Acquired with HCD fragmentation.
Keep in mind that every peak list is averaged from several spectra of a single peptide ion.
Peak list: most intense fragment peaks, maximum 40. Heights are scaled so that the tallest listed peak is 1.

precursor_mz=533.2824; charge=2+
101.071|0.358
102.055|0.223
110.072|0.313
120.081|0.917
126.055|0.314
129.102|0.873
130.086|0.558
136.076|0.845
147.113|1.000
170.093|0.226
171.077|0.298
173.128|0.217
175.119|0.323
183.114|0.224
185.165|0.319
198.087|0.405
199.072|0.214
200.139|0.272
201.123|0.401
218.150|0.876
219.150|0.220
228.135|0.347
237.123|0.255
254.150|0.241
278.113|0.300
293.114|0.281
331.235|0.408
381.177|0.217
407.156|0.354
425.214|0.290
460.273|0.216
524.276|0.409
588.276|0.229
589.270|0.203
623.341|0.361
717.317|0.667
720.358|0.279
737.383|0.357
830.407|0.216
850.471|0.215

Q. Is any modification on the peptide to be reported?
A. No, nothing to report.

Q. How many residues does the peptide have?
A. Length: 9 residues.

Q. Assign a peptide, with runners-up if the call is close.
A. QSLNYEIAK (very high)

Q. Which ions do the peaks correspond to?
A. [(147.113, "y1"), (218.150, "y2"), (129.102, "y1-H2O"), (136.076, "imm. Y"), (717.317, "b6-H2O"), (130.086, "y1-NH3"), (524.276, "precursor-H2O 2+"), (331.235, "y3"), (198.087, "b2-H2O"), (201.123, "y2-NH3"), (623.341, "y5"), (101.071, "a1"), (737.383, "y6"), (407.156, "int NYE"), (228.135, "int LN"), (278.113, "int NY"), (425.214, "b4-H2O"), (293.114, "int YE"), (720.358, "y6-NH3"), (200.139, "y2-H2O"), (588.276, "b5-H2O"), (102.055, "imm. E"), (219.150, "y2 isotope"), (830.407, "b7-H2O"), (460.273, "y4"), (850.471, "y7"), (199.072, "b2-NH3")]

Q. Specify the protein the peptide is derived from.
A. Phosphate acetyltransferase (pta, P0A9M8), residues 120 to 128.

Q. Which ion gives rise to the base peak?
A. Peak m/z 147.113 -> y1: the last residue (K), charge 1+.

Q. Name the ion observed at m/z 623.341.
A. The identity of the m/z 623.341 peak is y5: the last 5 residues (YEIAK), charge 1+.

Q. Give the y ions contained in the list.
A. y1, y2, y3, y4, y5, y6 and y7.